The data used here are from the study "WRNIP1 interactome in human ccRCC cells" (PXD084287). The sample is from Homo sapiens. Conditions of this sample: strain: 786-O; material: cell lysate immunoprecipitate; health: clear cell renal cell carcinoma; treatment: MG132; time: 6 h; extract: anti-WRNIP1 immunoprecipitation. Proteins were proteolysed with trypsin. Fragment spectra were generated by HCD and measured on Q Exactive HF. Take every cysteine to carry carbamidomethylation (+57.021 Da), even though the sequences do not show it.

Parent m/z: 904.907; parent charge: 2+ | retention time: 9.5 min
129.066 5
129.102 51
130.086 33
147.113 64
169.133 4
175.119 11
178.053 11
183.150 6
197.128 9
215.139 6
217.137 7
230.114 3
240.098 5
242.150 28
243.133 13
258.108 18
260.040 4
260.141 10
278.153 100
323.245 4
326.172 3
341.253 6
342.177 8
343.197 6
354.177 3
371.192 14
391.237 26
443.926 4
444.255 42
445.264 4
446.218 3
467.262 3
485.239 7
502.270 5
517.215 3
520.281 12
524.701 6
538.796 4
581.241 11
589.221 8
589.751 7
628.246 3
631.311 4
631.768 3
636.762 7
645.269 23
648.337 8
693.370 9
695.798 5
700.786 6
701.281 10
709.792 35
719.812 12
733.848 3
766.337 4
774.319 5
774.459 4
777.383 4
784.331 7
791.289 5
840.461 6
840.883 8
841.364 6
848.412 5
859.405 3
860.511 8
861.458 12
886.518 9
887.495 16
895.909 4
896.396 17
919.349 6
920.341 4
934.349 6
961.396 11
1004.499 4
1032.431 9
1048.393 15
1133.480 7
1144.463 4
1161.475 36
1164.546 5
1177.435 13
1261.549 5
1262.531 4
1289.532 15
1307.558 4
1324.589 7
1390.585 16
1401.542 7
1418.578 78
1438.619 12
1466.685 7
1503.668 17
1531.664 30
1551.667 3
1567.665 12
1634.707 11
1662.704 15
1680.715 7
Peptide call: GAIENCCRAEQEIMK (secure)
Theoretical neutral mass: 1807.8015 Da
Protein: Insulin-like growth factor 2 mRNA-binding protein 1 (IGF2BP1, Q9NZI8)
Location: 331-345
Species: Homo sapiens
Residues whose order the peaks leave open: G1-A2, C7-R8
Explained peaks:
  147.113 y1
  278.153 y2
  391.237 y3
  520.281 y4
  648.337 y5
  777.383 y6
  848.412 y7
  1164.546 y9
  1324.589 y10
  1438.619 y11
  719.812 y11 2+
  1567.665 y12
  784.331 y12 2+
  840.883 y13 2+
  129.066 b2
  242.150 b3
  371.192 b4
  485.239 b5
  645.269 b6
  961.396 b8
  1032.431 b9
  1161.475 b10
  581.241 b10 2+
  1289.532 b11
  1418.578 b12
  709.792 b12 2+
  1531.664 b13
  766.337 b13 2+
  1662.704 b14
  129.102 y1-H2O
  130.086 y1-NH3
  260.141 y2-H2O
  502.270 y4-H2O
  631.311 y5-NH3
  1307.558 y10-NH3
  628.246 b6-NH3
  1144.463 b10-NH3
  636.762 b11-NH3 2+
  1401.542 b12-NH3
  700.786 b12-H2O 2+
  701.281 b12-NH3 2+
  343.197 a4
  1133.480 a10
  1390.585 a12
  1503.668 a13
  1634.707 a14
  895.909 precursor-H2O 2+
  896.396 precursor-NH3 2+
  215.139 int IE-CO
  230.114 int EQ-CO
  240.098 int EQ-H2O
  243.133 int IE
  258.108 int EQ
  517.215 int CRAE